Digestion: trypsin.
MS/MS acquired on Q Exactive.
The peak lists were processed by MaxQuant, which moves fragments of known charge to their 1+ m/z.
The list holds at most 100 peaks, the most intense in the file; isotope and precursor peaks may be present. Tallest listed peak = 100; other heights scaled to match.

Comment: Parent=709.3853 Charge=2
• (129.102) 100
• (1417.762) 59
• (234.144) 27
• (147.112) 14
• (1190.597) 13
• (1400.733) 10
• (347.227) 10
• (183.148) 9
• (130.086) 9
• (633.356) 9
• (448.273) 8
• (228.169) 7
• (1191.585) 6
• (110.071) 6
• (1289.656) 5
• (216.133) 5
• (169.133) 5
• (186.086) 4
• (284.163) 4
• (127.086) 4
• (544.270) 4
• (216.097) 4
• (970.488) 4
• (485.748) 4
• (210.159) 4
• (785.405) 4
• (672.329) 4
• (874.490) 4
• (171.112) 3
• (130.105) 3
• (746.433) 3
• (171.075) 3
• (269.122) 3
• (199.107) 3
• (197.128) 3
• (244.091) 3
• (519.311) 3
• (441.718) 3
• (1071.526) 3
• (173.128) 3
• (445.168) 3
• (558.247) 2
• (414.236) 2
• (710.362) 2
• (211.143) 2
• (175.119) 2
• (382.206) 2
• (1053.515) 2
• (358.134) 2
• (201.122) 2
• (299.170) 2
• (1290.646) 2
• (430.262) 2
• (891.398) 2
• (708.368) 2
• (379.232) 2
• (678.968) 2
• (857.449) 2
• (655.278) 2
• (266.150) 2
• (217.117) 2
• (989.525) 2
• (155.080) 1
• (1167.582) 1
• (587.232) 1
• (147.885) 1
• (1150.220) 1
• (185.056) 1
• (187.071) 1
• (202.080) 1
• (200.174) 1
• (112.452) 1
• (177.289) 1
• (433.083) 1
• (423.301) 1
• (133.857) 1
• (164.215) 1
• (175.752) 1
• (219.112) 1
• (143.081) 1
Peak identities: y(1) +K at 147.112; y(2) +S at 234.144; y(3) +L at 347.227; y(4) +T at 448.273; y(5) +A at 519.311; y(6) +N at 633.356; y(7) +I at 746.433; y(8) +Q at 874.490; y(9) +D at 989.525; y(11) +SN at 1190.597; y(12) +V at 1289.656; b(2) +KV at 228.169; b(5) +SND at 544.270; b(6) +Q at 672.329; b(7) +I at 785.405; b(9) +NA at 970.488; b(9)++ at 485.748; b(10) +T at 1071.526; y(1)-H2O at 129.102; y(1)-NH3 at 130.086; y(2)-H2O at 216.133; y(2)-NH3 at 217.117; y(4)-H2O at 430.262; b(2)-H2O at 210.159; b(2)-NH3 at 211.143; b(8)-NH3++ at 441.718; b(10)-H2O at 1053.515; b(11)-NH3 at 1167.582; a(2) at 200.174; p at 1417.762; int. INA at 299.170; int. NDQ at 358.134; int. SNDQ at 445.168; y(1)-H2O isotope at 130.105
What it could be:
1. KVSNDQINATLSK (prob. 99%)
Mods: none
Formula: C59H104N18O22
Mass error: -0.9 ppm
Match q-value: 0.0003